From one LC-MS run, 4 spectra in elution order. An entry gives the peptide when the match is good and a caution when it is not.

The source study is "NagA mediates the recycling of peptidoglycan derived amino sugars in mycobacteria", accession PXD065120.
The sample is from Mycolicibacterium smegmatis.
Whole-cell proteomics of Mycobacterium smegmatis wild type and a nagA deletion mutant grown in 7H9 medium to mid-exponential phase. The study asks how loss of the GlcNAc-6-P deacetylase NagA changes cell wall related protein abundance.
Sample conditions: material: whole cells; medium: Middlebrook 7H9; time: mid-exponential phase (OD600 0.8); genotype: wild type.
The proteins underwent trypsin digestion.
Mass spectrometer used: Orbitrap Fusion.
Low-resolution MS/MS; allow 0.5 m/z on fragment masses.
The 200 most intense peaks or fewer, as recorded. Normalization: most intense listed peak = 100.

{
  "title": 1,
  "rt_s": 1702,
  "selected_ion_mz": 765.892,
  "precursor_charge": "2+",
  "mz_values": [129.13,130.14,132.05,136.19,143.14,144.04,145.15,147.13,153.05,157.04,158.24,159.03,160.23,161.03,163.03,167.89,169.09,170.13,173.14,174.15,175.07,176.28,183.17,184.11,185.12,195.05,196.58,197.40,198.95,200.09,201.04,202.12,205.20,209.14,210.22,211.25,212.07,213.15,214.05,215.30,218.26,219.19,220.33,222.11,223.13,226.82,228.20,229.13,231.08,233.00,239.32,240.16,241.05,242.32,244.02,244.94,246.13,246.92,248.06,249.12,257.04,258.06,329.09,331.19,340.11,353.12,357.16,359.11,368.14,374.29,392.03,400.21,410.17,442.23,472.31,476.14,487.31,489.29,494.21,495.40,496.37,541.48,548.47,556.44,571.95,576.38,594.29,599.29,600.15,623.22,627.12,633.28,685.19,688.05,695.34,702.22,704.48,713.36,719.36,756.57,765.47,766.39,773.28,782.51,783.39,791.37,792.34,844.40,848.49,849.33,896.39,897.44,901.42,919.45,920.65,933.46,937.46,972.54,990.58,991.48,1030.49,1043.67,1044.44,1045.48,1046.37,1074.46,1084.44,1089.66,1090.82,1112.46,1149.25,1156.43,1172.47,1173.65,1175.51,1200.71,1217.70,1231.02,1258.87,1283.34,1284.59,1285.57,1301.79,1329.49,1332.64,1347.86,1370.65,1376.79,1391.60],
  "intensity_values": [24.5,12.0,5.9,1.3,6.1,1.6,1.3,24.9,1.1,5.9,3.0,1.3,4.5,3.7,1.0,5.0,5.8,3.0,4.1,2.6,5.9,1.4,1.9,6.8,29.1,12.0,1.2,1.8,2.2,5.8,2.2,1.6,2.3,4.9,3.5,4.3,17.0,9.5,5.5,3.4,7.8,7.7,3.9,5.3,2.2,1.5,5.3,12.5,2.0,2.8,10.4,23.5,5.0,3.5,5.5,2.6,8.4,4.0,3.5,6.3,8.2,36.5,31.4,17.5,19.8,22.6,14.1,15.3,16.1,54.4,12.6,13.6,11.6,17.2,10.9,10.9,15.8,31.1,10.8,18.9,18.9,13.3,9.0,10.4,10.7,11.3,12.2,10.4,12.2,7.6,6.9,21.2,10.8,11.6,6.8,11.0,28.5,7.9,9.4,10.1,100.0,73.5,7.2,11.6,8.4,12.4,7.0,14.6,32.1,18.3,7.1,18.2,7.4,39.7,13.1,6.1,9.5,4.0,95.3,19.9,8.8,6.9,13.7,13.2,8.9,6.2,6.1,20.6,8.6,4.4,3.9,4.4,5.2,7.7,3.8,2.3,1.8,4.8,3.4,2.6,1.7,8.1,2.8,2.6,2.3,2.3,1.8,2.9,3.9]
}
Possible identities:
1. LAEQVAAGSAGSN(deam)GAVK | 99%
PTMs: deamidation on N13 | Bonds covered: 13 of 16 | Precursor neutral mass: 1529.769 Da
Peak labels: y12+ at 990.58, y4+ at 374.29, y11+ at 919.45, y10+ at 848.49, y5+ at 489.29, b2+ at 185.12, y8+ at 704.48, y1+ at 147.13, y1-H2O+ at 129.13, y7+ at 633.28, y13+ at 1089.66, y12+ iso1 at 991.48, y10+ iso1 at 849.33, b4+ at 442.23, y2-NH3+ at 229.13, y9+ at 791.37, b6-H2O+ at 594.29, y6+ at 576.38, b11-H2O+ at 937.46, y13+ iso1 at 1090.82, y2+ at 246.13, b15+ at 1285.57, y11-H2O+ at 901.42, y9+ iso1 at 792.34, y2-H2O+ at 228.20, y12-H2O+ at 972.54

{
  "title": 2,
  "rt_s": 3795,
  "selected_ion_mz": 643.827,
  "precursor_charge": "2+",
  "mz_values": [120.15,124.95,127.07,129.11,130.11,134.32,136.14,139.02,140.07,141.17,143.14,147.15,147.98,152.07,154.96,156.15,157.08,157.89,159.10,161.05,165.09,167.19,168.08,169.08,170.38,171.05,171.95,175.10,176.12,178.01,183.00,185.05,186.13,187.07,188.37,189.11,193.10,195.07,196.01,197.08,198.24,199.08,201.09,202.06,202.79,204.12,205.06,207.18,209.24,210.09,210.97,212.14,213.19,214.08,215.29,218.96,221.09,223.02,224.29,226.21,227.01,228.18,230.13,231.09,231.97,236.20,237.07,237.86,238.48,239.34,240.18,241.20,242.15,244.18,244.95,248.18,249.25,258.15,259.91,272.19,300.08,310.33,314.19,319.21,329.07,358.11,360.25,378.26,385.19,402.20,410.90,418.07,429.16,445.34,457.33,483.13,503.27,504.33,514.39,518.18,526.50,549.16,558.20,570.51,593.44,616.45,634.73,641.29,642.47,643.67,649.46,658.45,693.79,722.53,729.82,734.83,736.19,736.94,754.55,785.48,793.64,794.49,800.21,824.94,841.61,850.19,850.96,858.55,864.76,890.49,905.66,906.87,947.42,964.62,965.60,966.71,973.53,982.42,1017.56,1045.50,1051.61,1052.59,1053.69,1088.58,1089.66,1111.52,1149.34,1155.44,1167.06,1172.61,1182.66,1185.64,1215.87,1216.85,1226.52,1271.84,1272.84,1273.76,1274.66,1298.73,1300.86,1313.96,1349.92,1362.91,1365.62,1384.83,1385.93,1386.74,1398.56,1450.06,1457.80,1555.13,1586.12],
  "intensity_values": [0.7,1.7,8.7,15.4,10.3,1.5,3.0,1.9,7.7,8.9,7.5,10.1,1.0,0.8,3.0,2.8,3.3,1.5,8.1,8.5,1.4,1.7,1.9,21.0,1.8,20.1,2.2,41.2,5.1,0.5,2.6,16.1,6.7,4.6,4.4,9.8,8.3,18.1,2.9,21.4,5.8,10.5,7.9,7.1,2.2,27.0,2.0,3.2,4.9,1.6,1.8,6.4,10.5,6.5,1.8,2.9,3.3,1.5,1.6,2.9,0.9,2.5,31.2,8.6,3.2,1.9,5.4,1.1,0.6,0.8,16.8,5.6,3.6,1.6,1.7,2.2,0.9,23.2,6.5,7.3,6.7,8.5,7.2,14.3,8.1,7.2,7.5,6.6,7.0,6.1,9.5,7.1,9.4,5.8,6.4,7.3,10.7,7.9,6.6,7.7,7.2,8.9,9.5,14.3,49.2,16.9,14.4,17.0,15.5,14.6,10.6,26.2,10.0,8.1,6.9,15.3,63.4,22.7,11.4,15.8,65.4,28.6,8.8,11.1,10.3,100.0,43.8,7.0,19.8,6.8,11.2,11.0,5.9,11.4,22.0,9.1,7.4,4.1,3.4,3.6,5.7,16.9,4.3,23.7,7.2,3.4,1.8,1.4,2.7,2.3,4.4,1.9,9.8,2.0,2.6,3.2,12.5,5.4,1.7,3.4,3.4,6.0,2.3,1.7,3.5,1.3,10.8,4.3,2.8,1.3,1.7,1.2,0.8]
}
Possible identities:
1. TPDDQ(deam)ILALDGK | 90%
PTMs: deamidation on Q5 | Bonds covered: 10 of 11 | Precursor neutral mass: 1285.639 Da
Peak labels: y11++ at 593.44, y2+ at 204.12, y10+ at 1088.58, a2+ at 171.05, y6+ at 616.45, y1-H2O+ at 129.11, precursor-H2O++ at 634.73, y3+ at 319.21, y5+ at 503.27, b2+ at 199.08, y1+ at 147.15, b5+ at 558.20, b4+ at 429.16, y9+ at 973.53, b3+ at 314.19, y10+ iso1 at 1089.66, y8+ at 858.55

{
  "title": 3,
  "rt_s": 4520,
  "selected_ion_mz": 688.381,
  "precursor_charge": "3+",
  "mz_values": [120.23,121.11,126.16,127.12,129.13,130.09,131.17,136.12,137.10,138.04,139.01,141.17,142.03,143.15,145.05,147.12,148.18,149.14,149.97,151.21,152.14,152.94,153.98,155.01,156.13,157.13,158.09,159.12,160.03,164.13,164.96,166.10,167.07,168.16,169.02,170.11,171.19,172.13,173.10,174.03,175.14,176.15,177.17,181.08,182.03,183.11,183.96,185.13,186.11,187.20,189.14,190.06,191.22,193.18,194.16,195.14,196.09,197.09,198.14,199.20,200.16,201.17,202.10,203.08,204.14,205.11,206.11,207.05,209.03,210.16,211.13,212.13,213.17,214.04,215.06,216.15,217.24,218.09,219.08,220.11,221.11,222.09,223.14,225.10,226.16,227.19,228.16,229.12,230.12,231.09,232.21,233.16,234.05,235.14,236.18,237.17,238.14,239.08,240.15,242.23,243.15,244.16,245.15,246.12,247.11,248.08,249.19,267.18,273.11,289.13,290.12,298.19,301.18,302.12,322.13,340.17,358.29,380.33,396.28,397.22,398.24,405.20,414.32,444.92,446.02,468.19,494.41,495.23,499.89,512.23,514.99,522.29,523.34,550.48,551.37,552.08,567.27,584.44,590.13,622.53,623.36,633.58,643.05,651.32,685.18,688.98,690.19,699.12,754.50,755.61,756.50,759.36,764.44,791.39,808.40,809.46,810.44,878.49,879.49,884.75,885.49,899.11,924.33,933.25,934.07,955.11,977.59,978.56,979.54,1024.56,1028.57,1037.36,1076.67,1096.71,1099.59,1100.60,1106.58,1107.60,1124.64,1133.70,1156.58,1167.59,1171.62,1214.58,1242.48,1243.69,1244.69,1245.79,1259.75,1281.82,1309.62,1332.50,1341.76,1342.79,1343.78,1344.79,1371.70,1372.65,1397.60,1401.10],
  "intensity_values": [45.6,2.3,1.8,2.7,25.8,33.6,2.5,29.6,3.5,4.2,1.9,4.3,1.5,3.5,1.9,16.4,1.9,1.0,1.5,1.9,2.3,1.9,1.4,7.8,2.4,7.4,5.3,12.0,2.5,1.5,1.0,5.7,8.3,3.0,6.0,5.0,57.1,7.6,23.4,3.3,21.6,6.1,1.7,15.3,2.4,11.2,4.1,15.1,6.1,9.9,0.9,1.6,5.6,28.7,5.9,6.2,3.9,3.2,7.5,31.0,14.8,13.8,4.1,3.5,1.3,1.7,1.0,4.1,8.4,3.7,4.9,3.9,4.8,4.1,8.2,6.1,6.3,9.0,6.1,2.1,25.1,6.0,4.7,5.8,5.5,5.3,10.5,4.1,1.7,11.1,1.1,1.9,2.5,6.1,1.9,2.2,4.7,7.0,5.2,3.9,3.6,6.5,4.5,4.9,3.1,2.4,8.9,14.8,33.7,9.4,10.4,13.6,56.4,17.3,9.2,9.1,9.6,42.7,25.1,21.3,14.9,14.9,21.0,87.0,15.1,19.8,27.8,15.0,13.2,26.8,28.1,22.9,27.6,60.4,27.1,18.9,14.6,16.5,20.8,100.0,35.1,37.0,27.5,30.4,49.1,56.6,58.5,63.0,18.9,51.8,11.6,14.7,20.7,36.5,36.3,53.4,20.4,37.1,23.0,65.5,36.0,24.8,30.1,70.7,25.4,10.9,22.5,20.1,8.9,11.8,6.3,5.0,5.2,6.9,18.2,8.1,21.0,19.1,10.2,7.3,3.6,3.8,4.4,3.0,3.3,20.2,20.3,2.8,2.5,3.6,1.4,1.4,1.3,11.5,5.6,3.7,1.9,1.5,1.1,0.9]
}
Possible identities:
1. VVPPGTGIVHQ(deam)VNIEYLAR | 65%
2. VVPPGTGIVHQVN(deam)IEYLAR | 35%
The peaks do not settle the modification site.
Precursor neutral mass: 2062.121 Da
Peak labels for the leading candidate: y10++ at 622.53, y17++ at 933.25, y16++ at 884.75, a2+ at 171.19, y7+ at 878.49, b2+ at 199.20, y5+ at 651.32, imm Y at 136.12, y7+ iso1 at 879.49, y4+ at 522.29, y8+ at 977.59, y1+ at 175.14, y9+ at 1106.58, y6+ at 764.44, y10+ at 1243.69, b2-H2O+ at 181.08, y11+ at 1342.79, y2-H2O+ at 228.16, y1-H2O+ at 157.13, y11+ iso1 at 1343.78, y2+ at 246.12

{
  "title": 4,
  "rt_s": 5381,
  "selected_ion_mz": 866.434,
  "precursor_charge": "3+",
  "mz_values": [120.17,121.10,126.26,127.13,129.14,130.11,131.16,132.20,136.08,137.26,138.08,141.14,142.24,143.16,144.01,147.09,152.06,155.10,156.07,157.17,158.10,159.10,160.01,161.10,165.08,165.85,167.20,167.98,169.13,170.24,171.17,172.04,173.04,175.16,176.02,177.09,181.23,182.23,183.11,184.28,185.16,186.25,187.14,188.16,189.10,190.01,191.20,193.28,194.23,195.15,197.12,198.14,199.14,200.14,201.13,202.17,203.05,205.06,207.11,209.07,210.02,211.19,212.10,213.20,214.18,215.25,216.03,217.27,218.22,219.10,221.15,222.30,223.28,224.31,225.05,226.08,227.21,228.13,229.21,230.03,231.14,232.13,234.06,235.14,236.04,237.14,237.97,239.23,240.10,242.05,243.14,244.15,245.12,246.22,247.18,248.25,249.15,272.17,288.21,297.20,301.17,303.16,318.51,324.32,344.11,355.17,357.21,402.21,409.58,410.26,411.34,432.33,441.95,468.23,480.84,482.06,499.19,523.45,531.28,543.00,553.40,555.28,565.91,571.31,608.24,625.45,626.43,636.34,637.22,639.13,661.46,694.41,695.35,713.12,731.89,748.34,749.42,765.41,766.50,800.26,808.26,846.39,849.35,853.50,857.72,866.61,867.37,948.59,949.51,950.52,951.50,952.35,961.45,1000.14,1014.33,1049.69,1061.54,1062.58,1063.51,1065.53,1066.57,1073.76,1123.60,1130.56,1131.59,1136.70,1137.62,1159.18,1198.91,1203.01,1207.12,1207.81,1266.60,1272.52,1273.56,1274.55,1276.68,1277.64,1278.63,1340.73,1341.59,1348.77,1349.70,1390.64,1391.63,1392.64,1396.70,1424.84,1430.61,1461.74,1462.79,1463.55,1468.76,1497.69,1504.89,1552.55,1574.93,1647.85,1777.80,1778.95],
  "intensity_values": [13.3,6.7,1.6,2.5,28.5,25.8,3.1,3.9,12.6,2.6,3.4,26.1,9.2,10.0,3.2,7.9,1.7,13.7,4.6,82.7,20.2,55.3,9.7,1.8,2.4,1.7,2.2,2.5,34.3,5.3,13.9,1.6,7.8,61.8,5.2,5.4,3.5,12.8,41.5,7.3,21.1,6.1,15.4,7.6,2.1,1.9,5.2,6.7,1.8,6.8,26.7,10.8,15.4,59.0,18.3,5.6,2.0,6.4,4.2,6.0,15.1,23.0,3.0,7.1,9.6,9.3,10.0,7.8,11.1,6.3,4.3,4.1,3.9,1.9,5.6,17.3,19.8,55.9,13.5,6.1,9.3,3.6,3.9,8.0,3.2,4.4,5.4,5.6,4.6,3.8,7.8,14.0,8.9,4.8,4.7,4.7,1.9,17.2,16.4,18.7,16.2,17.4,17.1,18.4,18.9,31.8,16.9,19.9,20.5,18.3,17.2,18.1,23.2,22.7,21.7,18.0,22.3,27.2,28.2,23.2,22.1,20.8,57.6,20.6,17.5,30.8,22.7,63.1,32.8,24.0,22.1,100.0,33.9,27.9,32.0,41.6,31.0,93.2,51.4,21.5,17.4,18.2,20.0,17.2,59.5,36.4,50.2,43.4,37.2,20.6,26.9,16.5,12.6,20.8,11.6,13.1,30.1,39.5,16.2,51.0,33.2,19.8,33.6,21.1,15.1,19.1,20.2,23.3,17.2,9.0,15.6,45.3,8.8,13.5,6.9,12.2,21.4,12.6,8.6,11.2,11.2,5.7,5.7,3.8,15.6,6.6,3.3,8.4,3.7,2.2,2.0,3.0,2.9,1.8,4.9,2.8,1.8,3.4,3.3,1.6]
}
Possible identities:
1. AIPAGASDHPLGGLGFANWAYEVQR | 99%
PTMs: none | Bonds covered: 13 of 24 | Precursor neutral mass: 2596.280 Da
Peak labels: y5+ at 694.41, y6+ at 765.41, a2+ or y1-H2O+ at 157.17, y1+ at 175.16, imm W at 159.10, y6+ iso1 at 766.50, y8+ at 1065.53, y5+ iso1 at 695.35, y8+ iso1 at 1066.57, y4+ at 531.28, y7+ at 951.50, b2+ at 185.16, y3+ at 402.21, y9+ at 1136.70, b5+ at 410.26, y2+ at 303.16, y7+ iso1 at 952.35, y23++ at 1207.12, imm F at 120.17, imm Y at 136.08, y11+ iso1 at 1341.59, y11+ at 1340.73, y10-NH3+ at 1266.60, y16+ at 1777.80, b16+ at 1461.74, b2-H2O+ at 167.20, b16+ iso1 at 1462.79, y16+ iso1 at 1778.95